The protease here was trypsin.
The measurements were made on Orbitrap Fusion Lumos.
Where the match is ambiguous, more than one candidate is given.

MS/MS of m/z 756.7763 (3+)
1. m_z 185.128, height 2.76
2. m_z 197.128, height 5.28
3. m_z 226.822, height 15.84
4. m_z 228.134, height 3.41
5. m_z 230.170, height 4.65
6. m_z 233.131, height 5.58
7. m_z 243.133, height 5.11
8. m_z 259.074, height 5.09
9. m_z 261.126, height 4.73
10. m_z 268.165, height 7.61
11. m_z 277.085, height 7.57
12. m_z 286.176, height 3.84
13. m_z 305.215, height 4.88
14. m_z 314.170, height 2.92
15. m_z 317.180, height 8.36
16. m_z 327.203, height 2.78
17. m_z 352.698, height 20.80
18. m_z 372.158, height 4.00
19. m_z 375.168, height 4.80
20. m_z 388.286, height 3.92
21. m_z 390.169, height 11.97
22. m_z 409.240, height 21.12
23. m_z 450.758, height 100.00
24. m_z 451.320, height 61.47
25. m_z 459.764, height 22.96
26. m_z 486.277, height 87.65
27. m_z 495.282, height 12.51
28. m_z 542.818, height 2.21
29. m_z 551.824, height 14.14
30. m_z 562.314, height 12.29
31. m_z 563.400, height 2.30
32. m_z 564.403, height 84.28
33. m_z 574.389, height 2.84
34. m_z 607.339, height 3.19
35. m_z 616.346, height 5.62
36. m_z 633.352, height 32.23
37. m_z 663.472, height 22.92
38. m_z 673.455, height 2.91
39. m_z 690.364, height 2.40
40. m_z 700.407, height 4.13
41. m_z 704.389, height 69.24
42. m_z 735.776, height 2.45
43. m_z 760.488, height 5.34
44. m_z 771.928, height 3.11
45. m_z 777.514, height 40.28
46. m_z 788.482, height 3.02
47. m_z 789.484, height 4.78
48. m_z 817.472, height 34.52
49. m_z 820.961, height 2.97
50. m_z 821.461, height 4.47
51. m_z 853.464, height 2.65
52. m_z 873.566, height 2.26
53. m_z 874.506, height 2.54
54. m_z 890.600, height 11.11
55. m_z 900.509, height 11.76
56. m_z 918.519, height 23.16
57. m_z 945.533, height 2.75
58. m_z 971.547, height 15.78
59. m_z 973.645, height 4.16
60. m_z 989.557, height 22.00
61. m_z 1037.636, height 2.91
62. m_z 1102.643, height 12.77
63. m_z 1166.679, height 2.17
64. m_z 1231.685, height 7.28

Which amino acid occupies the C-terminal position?
Lysine, written K.

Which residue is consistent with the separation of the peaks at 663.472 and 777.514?
Taking the difference yields 114.042, in agreement with asparagine (N), residue mass 114.043.

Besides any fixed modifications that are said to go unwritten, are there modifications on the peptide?
Yes. Modification list: a TMTpro tag on the N-terminus, oxidation on M11 and a TMTpro tag on K16.

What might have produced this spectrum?
(+304.21)-GAEAALTALEM(+15.99)INVLK(+304.21), 0.99

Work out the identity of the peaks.
564.403 is y2, 704.389 is b5, 451.320 is y1, 777.514 is y4, 817.472 is b6, 633.352 is b4, 918.519 is b7, 663.472 is y3, 989.557 is b8, 971.547 is b8-18, 1102.643 is b9, 562.314 is b3, 390.169 is internal-LEM(+15.99), 900.509 is b7-18, 890.600 is y5, 268.165 is internal-ALT-18, 277.085 is internal-EM(+15.99), 1231.685 is b10, 233.131 is internal-M(+15.99)I-28, 760.488 is y4-17, 243.133 is internal-LE, 259.074 is internal-EM(+15.99)-18, 305.215 is whole tag, 375.168 is internal-M(+15.99)IN, 261.126 is internal-M(+15.99)I, 372.158 is internal-LEM(+15.99)-18, 286.176 is internal-ALT, 228.134 is internal-IN, 314.170 is internal-ALE, 1037.636 is y6, 327.203 is internal-INV, 185.128 is internal-AL, 945.533 is y15-17(2+), 873.566 is y5-17, 1166.679 is y7

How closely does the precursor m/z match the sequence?
Using the theoretical m/z of 756.7758, one obtains an error of +0.6 ppm.